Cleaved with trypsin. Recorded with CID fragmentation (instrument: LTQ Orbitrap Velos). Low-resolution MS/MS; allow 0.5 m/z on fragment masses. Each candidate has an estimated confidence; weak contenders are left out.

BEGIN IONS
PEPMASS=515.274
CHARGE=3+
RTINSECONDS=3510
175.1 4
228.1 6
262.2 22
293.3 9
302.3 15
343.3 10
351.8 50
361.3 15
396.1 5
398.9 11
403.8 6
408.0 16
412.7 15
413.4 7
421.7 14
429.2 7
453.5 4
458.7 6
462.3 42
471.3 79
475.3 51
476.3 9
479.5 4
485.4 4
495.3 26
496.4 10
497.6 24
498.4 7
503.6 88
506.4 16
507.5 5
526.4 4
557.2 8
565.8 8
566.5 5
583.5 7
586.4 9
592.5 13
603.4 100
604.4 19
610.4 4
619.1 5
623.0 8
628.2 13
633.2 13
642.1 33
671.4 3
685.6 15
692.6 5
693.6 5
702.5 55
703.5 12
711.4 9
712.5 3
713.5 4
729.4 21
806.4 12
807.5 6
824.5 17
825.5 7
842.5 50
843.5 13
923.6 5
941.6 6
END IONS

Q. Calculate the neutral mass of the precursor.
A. The calculation (m/z − 1.00728) × 3 returns 1542.800 Da.

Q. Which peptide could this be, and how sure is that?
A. EGINVDTIVQNVSR 99%

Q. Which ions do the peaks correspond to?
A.
- y1, 175.1
- y2, 262.2
- y5^2+, 302.3
- y6^2+, 351.8
- y3, 361.3
- b8-H2O^2+, 412.7
- b8^2+, 421.7
- b9-H2O^2+, 462.3
- b9^2+, 471.3
- y4, 475.3
- y4 M+1, 476.3
- b5-H2O, 495.3
- b5-H2O M+1, 496.4
- b10-H2O^2+, 526.4
- y10^2+, 565.8
- b11-H2O^2+, 583.5
- y5-NH3, 586.4
- b11^2+, 592.5
- y5, 603.4
- y5 M+1, 604.4
- b6-H2O, 610.4
- y11^2+, 623.0
- b6, 628.2
- b12^2+, 642.1
- b13^2+, 685.6
- y6, 702.5
- y6 M+1, 703.5
- b7-H2O, 711.4
- b7-H2O M+1, 712.5
- b7, 729.4
- b8-H2O, 824.5
- b8-H2O M+1, 825.5
- b8, 842.5
- b8 M+1, 843.5
- b9-H2O, 923.6
- b9, 941.6